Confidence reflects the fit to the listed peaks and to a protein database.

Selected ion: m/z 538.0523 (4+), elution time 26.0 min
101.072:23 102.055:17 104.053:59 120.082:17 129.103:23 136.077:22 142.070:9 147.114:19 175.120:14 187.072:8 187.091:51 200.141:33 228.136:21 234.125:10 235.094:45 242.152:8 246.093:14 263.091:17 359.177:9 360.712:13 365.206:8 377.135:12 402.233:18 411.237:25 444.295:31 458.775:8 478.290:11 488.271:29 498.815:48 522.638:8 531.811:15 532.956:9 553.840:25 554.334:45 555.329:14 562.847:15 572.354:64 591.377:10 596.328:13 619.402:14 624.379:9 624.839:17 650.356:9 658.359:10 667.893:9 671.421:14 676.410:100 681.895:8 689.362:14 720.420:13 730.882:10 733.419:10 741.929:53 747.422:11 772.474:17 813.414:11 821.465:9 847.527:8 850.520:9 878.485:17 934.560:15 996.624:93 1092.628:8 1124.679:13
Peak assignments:
  175.12 y(1) +R
  444.30 y(4) +GIV
  572.35 y(5) +Q
  671.42 y(6) +V
  772.47 y(7) +T
  365.21 b(3) +RAH
  478.29 b(4) +L
  591.38 b(5) +L
  720.42 b(6) +E
  360.71 b(6)(2+)
  821.47 b(7) +T
  411.24 b(7)(2+)
  934.56 b(8) +L
  531.81 b(9)(2+) +Q
  596.33 b(10)(2+) +E
  624.84 b(11)(2+) +G
  689.36 b(12)(2+) +E
  555.33 y(5)-NH3
  402.23 b(7)-H2O(2+)
  458.78 b(8)-H2O(2+)
  730.88 b(13)-H2O(2+)
  101.07 imm. Q
  102.06 imm. E
Assignment: RAHLLETLQEGETVQGIVR
Match confidence: near certain
Formula: C92H157N29O30; Theoretical neutral mass: 2148.1651 Da; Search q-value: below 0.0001; Order not shown by the fragments: R1-H3, G16-V18

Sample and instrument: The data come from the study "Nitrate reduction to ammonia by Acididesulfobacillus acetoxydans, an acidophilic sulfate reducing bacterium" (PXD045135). The origin of the sample is Acididesulfobacillus acetoxydans. Sample conditions: strain: DSM 29876; material: cells; medium: anoxic basal medium with glycerol and yeast extract; time: mid-exponential phase; treatment: nitrate as electron acceptor (20 mM nitrate). Digestion of the proteins employed trypsin. These are HCD spectra acquired on Orbitrap Exploris 480.